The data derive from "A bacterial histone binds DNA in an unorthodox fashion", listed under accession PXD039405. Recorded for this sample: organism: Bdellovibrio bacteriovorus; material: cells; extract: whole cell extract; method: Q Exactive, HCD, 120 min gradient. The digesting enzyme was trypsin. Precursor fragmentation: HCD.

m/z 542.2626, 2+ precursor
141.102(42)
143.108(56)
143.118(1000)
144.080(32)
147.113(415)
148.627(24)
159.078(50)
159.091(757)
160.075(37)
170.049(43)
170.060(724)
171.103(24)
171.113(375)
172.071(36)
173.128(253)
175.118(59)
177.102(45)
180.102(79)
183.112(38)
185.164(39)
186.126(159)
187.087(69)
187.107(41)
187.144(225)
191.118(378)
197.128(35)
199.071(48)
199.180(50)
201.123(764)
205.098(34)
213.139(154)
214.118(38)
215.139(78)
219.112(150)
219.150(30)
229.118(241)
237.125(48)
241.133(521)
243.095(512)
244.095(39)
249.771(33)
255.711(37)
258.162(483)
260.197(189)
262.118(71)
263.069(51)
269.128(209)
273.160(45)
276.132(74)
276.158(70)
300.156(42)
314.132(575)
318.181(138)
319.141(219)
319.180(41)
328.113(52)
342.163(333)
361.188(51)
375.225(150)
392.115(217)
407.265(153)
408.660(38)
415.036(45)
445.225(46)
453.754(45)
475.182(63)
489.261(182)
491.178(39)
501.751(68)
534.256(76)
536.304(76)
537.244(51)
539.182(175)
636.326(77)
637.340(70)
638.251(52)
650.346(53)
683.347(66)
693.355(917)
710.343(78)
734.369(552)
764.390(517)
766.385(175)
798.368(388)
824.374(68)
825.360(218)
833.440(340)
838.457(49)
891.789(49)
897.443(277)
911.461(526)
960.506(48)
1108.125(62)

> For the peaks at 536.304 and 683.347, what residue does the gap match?
The separation is 147.043, consistent with methionine (M) with oxidation at residue mass 147.035.

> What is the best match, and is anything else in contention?
WVDM[+15.9949]EFIK (prob. 99%)

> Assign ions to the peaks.
imm(W)	159.09
y6-CH4SO	734.37
a2	258.16
y1	147.11
y6	798.37
y7-CH4SO	833.44
y7	897.44
y2	260.20
y3	407.27
y4	536.30
y5	683.35
Probably co-isolated: AVFAGFNVEK [z=2] - b2 171.11, b3 318.18, y3 375.23, y6 693.36, y7 764.39, y8 911.46